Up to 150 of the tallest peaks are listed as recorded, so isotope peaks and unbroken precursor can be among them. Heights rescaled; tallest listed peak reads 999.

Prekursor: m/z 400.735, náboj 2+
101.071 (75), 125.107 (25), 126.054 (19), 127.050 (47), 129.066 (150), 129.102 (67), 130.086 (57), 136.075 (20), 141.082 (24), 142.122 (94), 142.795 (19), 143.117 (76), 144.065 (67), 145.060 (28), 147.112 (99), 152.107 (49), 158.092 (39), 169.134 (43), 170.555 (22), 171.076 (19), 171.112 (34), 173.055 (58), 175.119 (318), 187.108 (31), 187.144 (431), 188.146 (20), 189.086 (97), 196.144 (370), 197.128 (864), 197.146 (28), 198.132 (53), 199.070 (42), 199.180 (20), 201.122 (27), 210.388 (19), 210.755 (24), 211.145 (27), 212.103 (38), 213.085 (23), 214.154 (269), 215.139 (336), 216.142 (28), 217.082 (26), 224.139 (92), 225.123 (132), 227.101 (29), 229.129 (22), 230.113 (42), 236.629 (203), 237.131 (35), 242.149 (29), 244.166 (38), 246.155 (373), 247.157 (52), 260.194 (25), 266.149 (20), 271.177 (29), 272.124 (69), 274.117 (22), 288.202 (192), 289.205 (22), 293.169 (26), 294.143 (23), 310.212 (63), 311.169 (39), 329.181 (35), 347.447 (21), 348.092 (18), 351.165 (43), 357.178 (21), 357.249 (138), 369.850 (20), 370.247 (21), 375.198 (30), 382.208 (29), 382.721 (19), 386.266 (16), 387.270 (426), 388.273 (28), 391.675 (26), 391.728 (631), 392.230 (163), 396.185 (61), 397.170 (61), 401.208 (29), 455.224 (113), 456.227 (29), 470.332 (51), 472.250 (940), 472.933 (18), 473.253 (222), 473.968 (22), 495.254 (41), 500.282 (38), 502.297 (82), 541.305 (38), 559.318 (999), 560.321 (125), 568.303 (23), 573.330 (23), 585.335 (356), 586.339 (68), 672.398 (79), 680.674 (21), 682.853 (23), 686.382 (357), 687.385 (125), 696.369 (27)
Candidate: QIGDVLR, fairly confident
Modifications: none
Order taken from the database: none
Peaks accounted for:
101.071 a1
158.092 y1-NH3
175.119 y1
214.154 a2
224.139 b2-H2O
225.123 b2-NH3
242.149 b2
271.177 a3
272.124 int GDV
288.202 y2
289.205 y2 13C
370.247 y3-NH3
387.270 y3
388.273 y3 13C
391.728 parent-H2O^2
392.230 parent-H2O^2 13C
396.185 b4-H2O
397.170 b4-NH3
495.254 b5-H2O
502.297 y4
541.305 y5-H2O
559.318 y5
560.321 y5 13C
672.398 y6

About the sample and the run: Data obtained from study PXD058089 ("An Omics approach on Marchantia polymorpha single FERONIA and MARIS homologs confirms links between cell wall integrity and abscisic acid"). Organism(s): Marchantia polymorpha. Recorded for this sample: run type: fraction series; material: thallus with rhizoids; pooled conditions: Tak-1, Tak-2, Mpfer-1, Mpmri-1; extract: strong cation exchange fractionation; fraction: SCX fraction 5. The digestion used trypsin. Note that the data were acquired on Q Exactive Plus with HCD fragmentation.